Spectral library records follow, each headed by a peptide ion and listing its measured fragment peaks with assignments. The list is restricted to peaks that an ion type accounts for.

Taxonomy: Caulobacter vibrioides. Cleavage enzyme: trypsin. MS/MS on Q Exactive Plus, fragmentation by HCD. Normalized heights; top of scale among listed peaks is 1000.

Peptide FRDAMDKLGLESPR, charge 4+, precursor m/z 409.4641
120.081:512 "Imm-F"
136.589:236 "y2++"
158.092:68 "y1-NH3"
175.119:1000 "y1"
210.106:80 "b3++"
244.128:68 "internal-DK"
255.145:214 "y2-NH3"
272.171:751 "y2"
287.150:72 "b2-NH3"
304.179:71 "b2"
359.204:668 "y3"
419.204:316 "b3"
470.233:123 "y4-H2O"
480.241:445 "b8-H2O++"
488.246:319 "y4"
490.242:349 "b4"
517.757:370 "b9++"
640.338:90 "y6-H2O"
658.353:214 "y6"
736.311:227 "b6"
771.437:249 "y7"
How sure: 0.99

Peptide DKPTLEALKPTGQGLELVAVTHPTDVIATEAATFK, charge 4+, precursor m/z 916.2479
294.181:358 "y2"
314.170:121 "internal-LEA"
395.227:227 "y3"
441.233:228 "internal-PTLE"
466.264:66 "y4"
512.270:240 "internal-PTLEA"
537.299:182 "y5"
555.312:54 "b5"
625.356:340 "internal-PTLEAL"
666.344:124 "y6"
682.364:184 "y13++"
684.353:66 "b6"
750.888:163 "y14++"
755.389:68 "b7"
766.424:55 "b15-H2O++"
767.395:120 "y7"
775.435:129 "b15++"
838.426:224 "y8"
839.953:68 "b16++"
850.958:64 "y16++"
851.449:173 "b8-NH3"
855.466:127 "y33++++"
855.717:271 "y33++++ 13C"
855.964:153 "y33++++ 13C2"
868.475:173 "b8"
886.459:206 "y17++"
889.474:219 "y26+++"
896.493:136 "b17++"
935.999:211 "y18++"
951.525:172 "y9"
992.540:172 "y19++"
993.540:223 "y29+++"
996.572:142 "b9"
1036.560:118 "y30+++"
1050.590:125 "y10"
1057.063:117 "y20++"
1057.562:181 "y20++ 13C"
1107.932:122 "y32+++"
1140.286:668 "y33+++"
1165.616:119 "y11"
1234.661:138 "y24++"
1266.649:113 "y12"
1324.699:55 "y26-H2O++"
1333.712:647 "y26++"
1363.712:1000 "y13"
1500.765:172 "y14"
1601.808:148 "y15"
How sure: 0.99

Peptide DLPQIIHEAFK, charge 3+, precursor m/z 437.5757
110.071:58 "Imm-H"
120.081:76 "Imm-F"
130.086:58 "y1-NH3"
147.113:74 "y1"
183.114:47 "y3++"
198.124:73 "internal-PQ-CO"
201.123:1000 "a2"
226.119:251 "internal-PQ"
229.117:58 "b2"
339.201:58 "internal-LPQ"
541.806:55 "y9++"
631.322:62 "y5"
744.403:62 "y6"
857.496:60 "y7"
How sure: 0.99

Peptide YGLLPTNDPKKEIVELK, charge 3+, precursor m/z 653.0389
136.076:531 "Imm-Y"
147.113:125 "y1"
171.113:85 "internal-GL"
193.097:79 "a2"
199.108:73 "internal-PT"
221.092:601 "b2"
226.155:51 "internal-PK"
242.186:34 "y2-H2O"
260.197:283 "y2"
284.196:44 "internal-GLL"
306.180:46 "a3"
313.150:42 "internal-PTN"
331.124:30 "internal-TND"
334.176:636 "b3"
371.228:68 "y3-H2O"
389.239:66 "y3"
419.265:80 "a4"
428.177:374 "internal-PTND"
447.261:31 "b4"
488.309:42 "y4"
542.341:161 "y9++"
601.393:32 "y5"
656.876:51 "y11++"
695.446:33 "internal-PKKEIV"
707.400:86 "y12++"
730.430:40 "y6"
746.922:99 "y13-H2O++"
755.926:1000 "y13++"
812.468:173 "y14++"
858.532:49 "y7"
869.014:30 "y15++"
1083.676:214 "y9"
1198.710:27 "y10"
1510.838:28 "y13"
1511.842:31 "y13 13C"
How sure: 0.99

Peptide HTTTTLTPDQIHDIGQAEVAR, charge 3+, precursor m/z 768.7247
175.119:141 "y1"
185.093:50 "internal-PD-CO"
211.119:213 "a2"
213.087:57 "internal-PD"
215.138:45 "internal-TL"
221.103:191 "b2-H2O"
223.155:118 "internal-IH-CO"
239.114:1000 "b2"
251.150:146 "internal-IH"
253.093:146 "internal-HD"
286.139:143 "internal-DIG"
322.150:57 "b3-H2O"
341.145:334 "internal-PDQ"
345.224:126 "y3"
524.246:47 "b5-H2O"
545.306:98 "y5"
548.280:460 "y10++"
637.331:113 "b6-H2O"
655.344:103 "b6"
660.343:123 "y12-NH3++"
664.839:92 "b12-H2O++"
673.362:61 "y6"
722.343:142 "b13-H2O++"
730.384:629 "y7"
738.377:286 "b7-H2O"
756.390:208 "b7"
762.721:339 "parent-H2O+++"
763.053:683 "parent-NH3+++"
774.893:455 "y14++"
825.420:176 "y15++"
843.468:557 "y8"
881.953:55 "y16++"
932.484:58 "y17++"
958.494:777 "y9"
968.471:99 "b9"
983.011:49 "y18++"
1033.531:216 "y19++"
1078.524:148 "b10-H2O"
1084.052:99 "y20++"
1095.554:838 "y10"
1191.598:117 "b11-H2O"
1208.631:170 "y11"
1209.621:190 "b11"
1548.771:584 "y14"
1649.831:115 "y15"
How sure: 0.99